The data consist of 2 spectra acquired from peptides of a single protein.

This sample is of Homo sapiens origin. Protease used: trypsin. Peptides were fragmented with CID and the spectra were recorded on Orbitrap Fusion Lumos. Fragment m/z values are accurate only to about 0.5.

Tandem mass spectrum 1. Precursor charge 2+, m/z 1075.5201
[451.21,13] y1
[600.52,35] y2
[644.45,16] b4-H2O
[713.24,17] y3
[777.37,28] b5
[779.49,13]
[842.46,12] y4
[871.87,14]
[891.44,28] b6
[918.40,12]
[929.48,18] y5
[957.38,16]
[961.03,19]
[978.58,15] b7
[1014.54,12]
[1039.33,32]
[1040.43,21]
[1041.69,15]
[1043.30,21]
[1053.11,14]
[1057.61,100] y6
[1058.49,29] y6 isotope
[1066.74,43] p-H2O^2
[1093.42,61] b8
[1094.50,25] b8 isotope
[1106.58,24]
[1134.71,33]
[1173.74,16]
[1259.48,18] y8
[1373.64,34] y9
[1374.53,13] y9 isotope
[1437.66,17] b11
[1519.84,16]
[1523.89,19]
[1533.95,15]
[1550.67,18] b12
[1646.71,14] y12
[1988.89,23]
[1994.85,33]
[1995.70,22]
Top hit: (tmtpro)-AQGTDNSDQSEIC(mmts)K(tmtpro)
Assignment confidence: firm, 99%

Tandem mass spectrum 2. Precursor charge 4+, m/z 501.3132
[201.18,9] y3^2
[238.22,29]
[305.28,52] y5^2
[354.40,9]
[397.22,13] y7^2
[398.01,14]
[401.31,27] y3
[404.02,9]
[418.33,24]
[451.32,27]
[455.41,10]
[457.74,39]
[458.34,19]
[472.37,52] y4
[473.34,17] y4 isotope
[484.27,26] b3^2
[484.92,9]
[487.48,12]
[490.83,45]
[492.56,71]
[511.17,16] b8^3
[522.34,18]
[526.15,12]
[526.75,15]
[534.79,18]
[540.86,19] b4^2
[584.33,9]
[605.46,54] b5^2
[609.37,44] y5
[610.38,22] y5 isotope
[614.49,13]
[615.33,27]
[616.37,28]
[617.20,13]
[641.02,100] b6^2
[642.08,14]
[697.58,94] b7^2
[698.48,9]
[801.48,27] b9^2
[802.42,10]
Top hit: (tmtpro)-TK(tmtpro)EIEAIHAILR
Assignment confidence: firm, 99%

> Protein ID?
Thyroid receptor-interacting protein 11 (TRIP11, Q15643).